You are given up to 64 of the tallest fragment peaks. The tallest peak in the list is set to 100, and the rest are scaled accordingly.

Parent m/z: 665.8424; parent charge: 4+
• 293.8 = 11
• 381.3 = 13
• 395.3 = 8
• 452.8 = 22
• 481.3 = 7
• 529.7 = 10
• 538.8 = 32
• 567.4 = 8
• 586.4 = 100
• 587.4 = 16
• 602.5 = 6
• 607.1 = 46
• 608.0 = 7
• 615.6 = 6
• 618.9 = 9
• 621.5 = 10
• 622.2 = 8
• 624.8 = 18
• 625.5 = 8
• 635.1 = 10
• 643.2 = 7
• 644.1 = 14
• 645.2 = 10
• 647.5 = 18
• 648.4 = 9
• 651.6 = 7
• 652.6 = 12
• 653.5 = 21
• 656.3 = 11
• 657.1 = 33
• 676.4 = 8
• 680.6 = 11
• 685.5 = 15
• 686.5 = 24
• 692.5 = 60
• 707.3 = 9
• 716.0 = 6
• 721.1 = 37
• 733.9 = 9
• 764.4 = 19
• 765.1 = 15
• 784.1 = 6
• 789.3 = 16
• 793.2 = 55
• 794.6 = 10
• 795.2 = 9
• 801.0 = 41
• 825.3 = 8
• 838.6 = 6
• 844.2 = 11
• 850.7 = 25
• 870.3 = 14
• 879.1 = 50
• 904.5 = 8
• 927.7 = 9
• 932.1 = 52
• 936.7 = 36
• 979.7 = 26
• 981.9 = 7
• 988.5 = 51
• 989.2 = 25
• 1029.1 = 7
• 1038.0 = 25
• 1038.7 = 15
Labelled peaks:
y5 586.4
b19³⁺ 692.5
y14²⁺ 793.2
b17²⁺ 932.1
b18²⁺ 988.5
y16²⁺ 879.1
y10²⁺ 607.1
y22³⁺ 801.0
y12²⁺ 721.1
y17²⁺ 936.7
b10²⁺ 538.8
b18-H2O²⁺ 979.7
y15²⁺ 850.7
b19²⁺ 1038.0
b8²⁺ 452.8
y13²⁺ 764.4
y5+i 587.4
b7 or b15²⁺ 789.3
y6 685.5
y5²⁺ 293.8
y8 927.7
b8 904.5
b7²⁺ 395.3
b11²⁺ or y15³⁺ 567.4
b6 676.4
b19-H2O²⁺ 1029.1
b14-H2O²⁺ 716.0
y23³⁺ 838.6
y14-H2O²⁺ 784.1
Plausible peptides:
  FLKDGDIDGDGSLDERELVPTLQK, high, 99%
Chemical formula: C115H186N30O42 | Monoisotopic mass: 2659.3341 Da | Matched intensity: 66% | Bond coverage: 14 of 23 | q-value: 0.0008 | Measured neutral mass: 2659.340 Da | Stretches of unproven order: K3-D6, L13-D14, E15-R16, P20-K24

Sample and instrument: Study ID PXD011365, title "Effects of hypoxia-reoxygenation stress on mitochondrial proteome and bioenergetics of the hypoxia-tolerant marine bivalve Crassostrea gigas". Organism(s): Magallana gigas. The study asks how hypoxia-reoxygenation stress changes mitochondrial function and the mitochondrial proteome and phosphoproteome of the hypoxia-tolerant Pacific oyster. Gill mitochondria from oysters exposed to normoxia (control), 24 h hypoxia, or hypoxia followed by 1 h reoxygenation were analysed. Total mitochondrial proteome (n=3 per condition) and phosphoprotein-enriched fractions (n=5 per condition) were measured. Recorded for this sample: material: gill mitochondria. The protease here was trypsin. Ion dissociation was performed by CID. Expect fragment mass errors of up to 0.5 m/z.